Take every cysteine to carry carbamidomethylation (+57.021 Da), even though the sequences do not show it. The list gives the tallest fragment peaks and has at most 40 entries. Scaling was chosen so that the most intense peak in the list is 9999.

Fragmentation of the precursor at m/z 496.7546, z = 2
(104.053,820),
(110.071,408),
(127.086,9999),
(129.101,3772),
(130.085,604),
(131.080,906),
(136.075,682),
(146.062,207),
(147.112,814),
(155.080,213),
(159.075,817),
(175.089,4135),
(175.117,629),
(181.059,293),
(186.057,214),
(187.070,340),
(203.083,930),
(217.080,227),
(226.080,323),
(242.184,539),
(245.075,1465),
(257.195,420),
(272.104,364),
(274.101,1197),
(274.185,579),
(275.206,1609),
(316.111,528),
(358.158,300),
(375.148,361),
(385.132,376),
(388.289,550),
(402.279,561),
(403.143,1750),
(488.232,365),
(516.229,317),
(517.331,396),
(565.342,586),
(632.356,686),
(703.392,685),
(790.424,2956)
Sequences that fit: {"AMSADEIKK": "99%"}
Modified residues: none
Explained intensity: 52%
Cleavages seen: 7 of 8
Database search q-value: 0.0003
Observed mass: 991.495 Da
Residues the ladder does not order: A1-M2
Ions assigned: 175.089: a(2), 129.101: y(1)-H2O, 790.424: y(7), 403.143: internal SADE, 275.206: y(2), 274.101: internal SAD, 203.083: b(2), 104.053: imm(M), 147.112: y(1), 632.356: y(5), 703.392: y(6), 130.085: y(1)-NH3, 388.289: y(3), 316.111: internal ADE, 257.195: y(2)-H2O, 517.331: y(4), 272.104: b(3)-H2O, 358.158: internal DEI

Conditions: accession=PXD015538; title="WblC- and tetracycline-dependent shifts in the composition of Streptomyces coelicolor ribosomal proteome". Species sampled: Streptomyces coelicolor A3(2). The study tests whether the antibiotic-responsive transcription factor WblC (WhiB7) changes the protein composition of ribosomes during tetracycline stress in Streptomyces coelicolor. 70S ribosome fractions from untreated wild type, tetracycline-treated wild type and tetracycline-treated ΔwblC cells were compared by label-free quantitative proteomics. Recorded for this sample: strain: A3(2); material: 70S ribosome fraction; genotype: wild type; treatment: untreated. Cleaved with trypsin. Acquired on Q Exactive with HCD.